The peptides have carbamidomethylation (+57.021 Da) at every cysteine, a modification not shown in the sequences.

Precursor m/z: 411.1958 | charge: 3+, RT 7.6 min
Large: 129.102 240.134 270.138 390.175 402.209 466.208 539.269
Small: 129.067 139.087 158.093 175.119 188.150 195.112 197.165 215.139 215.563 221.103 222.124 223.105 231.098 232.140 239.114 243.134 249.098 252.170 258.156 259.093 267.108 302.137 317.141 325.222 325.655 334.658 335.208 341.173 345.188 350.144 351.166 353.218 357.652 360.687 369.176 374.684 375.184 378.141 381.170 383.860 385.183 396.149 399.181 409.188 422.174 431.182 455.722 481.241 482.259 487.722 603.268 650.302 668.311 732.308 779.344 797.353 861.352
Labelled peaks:
158.09 y1-NH3
175.12 y1
240.13 b2-H2O
258.16 y2-CH4SO
270.14 y5-CH4SO++
302.14 y5++
345.19 y3-CH4SO
353.22 b3-H2O
357.65 y6-H2O++
374.68 b6-H2O++
378.14 internal EEH-H2O
396.15 internal EEH
399.18 y7-CH4SO++
402.21 y4-CH4SO
409.19 y3
422.17 y7-H2O++
431.18 y7++
455.72 b8++
466.21 y4
482.26 b4-H2O
487.72 y8++
539.27 y5-CH4SO
603.27 y5
668.31 y6-CH4SO
732.31 y6
797.35 y7-CH4SO
861.35 y7
Match: EKIEEHGSM[Oxidation]R (near certain)
Bonds covered: 8 of 9
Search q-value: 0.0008
Precursor neutral mass: 1230.566 Da
Residues the ladder does not order: E1-K2

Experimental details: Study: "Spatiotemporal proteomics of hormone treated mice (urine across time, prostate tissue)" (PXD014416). Sample from Mus musculus. Sample conditions: material: urine; treatment: untreated (before hormone pellet); time: 0 weeks. Cleaved with trypsin. Spectra from Q Exactive, fragmentation method HCD.